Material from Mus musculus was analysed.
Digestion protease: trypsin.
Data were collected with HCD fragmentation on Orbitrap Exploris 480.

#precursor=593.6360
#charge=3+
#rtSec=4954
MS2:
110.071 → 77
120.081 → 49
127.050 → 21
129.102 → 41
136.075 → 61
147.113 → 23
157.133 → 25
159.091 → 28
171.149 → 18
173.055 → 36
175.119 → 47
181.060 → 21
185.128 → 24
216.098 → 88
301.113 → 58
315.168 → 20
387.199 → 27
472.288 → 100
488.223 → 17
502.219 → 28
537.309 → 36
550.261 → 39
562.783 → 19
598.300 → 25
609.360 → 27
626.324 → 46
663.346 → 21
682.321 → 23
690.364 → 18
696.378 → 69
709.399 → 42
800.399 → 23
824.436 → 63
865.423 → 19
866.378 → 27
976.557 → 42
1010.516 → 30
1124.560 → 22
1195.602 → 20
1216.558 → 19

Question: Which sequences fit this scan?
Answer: GDQVALANWQSHPSLR, very strong

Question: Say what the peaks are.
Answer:
* 110.071 = immonium H
* 157.133 = AL-CO internal
* 159.091 = immonium W
* 173.055 = b2
* 175.119 = y1
* 185.128 = AL internal
* 301.113 = b3
* 472.288 = y4
* 562.783 = y9²⁺
* 598.300 = y10²⁺
* 690.364 = y12²⁺
* 696.378 = y6
* 824.436 = y7
* 1010.516 = y8
* 1124.560 = y9
* 1195.602 = y10
Apparently also in the isolation window: SQVVFSAEEHIYPDR, charge 3, m/z 592.96; its peaks: b2 216.098, b3 315.168, y3 387.199, y4 550.261, y5 663.346, y6 800.399, y10 1216.558